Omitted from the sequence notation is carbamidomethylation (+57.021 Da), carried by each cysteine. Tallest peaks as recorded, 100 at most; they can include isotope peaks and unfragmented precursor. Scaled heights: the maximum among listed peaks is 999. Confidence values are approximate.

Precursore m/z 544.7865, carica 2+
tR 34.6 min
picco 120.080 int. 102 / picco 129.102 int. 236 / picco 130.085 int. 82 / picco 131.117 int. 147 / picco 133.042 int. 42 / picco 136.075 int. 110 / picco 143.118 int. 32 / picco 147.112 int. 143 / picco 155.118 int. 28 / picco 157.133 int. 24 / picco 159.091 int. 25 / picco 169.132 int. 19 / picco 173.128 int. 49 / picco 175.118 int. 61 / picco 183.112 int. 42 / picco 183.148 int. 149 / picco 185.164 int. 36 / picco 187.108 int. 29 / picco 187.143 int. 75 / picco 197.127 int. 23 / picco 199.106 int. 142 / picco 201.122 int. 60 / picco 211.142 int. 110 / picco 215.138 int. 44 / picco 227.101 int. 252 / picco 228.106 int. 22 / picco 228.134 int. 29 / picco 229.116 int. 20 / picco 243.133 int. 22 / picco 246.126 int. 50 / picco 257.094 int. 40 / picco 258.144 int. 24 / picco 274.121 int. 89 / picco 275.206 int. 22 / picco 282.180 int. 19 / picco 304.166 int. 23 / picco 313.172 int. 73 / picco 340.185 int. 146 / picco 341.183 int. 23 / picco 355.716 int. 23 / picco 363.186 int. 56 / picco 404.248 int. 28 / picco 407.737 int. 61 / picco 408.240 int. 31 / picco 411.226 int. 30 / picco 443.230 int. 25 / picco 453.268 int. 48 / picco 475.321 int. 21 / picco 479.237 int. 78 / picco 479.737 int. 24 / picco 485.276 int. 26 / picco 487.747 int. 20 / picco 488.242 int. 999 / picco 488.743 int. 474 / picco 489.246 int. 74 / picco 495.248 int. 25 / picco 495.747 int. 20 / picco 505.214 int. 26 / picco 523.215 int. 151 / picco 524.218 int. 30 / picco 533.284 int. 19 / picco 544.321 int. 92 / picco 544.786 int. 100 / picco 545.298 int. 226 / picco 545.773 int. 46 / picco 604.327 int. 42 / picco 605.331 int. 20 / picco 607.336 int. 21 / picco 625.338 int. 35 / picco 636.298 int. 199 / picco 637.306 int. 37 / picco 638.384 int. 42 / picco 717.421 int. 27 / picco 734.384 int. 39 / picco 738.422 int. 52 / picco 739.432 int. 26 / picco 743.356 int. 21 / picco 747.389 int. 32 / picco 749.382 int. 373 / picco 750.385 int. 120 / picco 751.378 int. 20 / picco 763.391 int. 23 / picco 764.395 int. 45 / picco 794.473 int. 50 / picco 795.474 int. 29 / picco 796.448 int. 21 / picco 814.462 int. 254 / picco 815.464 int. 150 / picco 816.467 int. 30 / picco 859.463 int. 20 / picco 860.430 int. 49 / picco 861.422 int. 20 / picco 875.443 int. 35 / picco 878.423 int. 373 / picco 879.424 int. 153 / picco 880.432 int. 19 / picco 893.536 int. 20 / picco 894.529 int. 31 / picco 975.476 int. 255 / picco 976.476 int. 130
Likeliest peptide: LPELICSEK (0.99)
Modified residues: only the fixed ones; Formula: C47H81N11O16S; Theoretical neutral mass: 1087.5583 Da; Matched intensity: 64%; Protein: DeHydrogenases, Short chain (CELE_H04M03.3, Q9TYR0); Location: 309-317; Species: Caenorhabditis elegans; Order not shown by the fragments: S7-E8
Ions assigned: 488.242 -> y8 2+, 488.743 -> y8 2+ isotope, 749.382 -> y6, 878.423 -> y7, 975.476 -> y8, 227.101 -> internal PE, 129.102 -> y1-H2O, 636.298 -> y5, 879.424 -> y7 isotope, 523.215 -> y4, 183.148 -> a2, 340.185 -> b3, 147.112 -> y1, 199.106 -> internal PE-CO, 976.476 -> y8 isotope, 750.385 -> y6 isotope, 211.142 -> b2, 544.786 -> precursor 2+, 274.121 -> internal IC, 130.085 -> y1-NH3, 479.237 -> y8-H2O 2+, 489.246 -> y8 2+ 2nd isotope, 363.186 -> y3, 246.126 -> internal IC-CO, 453.268 -> b4, 215.138 -> internal EL-CO, 133.042 -> imm. C(cam), 637.306 -> y5 isotope, 524.218 -> y4 isotope, 258.144 -> y2-H2O, 479.737 -> y8-H2O 2+ isotope, 228.106 -> internal PE isotope, 243.133 -> internal EL, 880.432 -> y7 2nd isotope

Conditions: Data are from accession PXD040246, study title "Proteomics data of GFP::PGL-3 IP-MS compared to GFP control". Source organism: Caenorhabditis elegans. Protease used: trypsin. These are HCD spectra acquired on Orbitrap Exploris 480.